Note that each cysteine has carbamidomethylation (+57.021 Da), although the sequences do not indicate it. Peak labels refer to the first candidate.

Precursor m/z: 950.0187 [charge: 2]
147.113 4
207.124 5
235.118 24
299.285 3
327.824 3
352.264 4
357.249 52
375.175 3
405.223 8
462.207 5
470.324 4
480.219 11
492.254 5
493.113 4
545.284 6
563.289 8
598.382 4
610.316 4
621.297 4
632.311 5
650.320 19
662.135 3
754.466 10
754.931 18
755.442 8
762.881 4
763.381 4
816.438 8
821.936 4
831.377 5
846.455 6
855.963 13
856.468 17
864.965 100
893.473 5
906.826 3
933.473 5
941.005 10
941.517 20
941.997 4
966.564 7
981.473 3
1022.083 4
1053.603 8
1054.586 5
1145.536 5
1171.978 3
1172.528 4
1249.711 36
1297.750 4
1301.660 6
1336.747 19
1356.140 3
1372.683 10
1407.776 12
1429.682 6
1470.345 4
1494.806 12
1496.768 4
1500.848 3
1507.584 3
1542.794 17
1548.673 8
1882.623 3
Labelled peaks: 147.113 (y1 +K) | 357.249 (y3 +PL) | 470.324 (y4 +I) | 598.382 (y5 +Q) | 966.564 (y9) | 1053.603 (y10 +S) | 1249.711 (y12 +PV) | 1336.747 (y13 +S) | 1407.776 (y14 +A) | 1494.806 (y15 +S) | 816.438 (y16²⁺ +H) | 864.965 (y17²⁺ +P) | 405.223 (b4) | 492.254 (b5 +S) | 563.289 (b6 +A) | 650.320 (b7 +S) | 846.455 (b9 +PV) | 933.473 (b10 +S) | 1301.660 (b14) | 1429.682 (b15 +Q) | 1542.794 (b16 +I) | 855.963 (y17-H2O²⁺) | 856.468 (y17-NH3²⁺) | 545.284 (b6-H2O) | 632.311 (b7-H2O) | 762.881 (b16-H2O²⁺) | 763.381 (b16-NH3²⁺) | 941.005 (precursor-H2O²⁺) | 941.517 (precursor-NH3²⁺) | 207.124 (int. PH-CO) | 235.118 (int. PH) | 480.219 (int. PHSAS) | 610.316 (int. PDGVQI)
Sequence: GIPHSASPVSPDGVQIPLK (prob. 99%)
Molecular formula: C85H139N23O26
Calculated monoisotopic mass: 1898.0262 Da
Precursor mass error: -1.7 ppm
Matched intensity: 75%
Bonds covered: 12 of 18
Neutral mass: 1898.023 Da

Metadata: The sample: run type: standard. Method used for fragmentation: HCD. Origin: chemical peptide synthesis.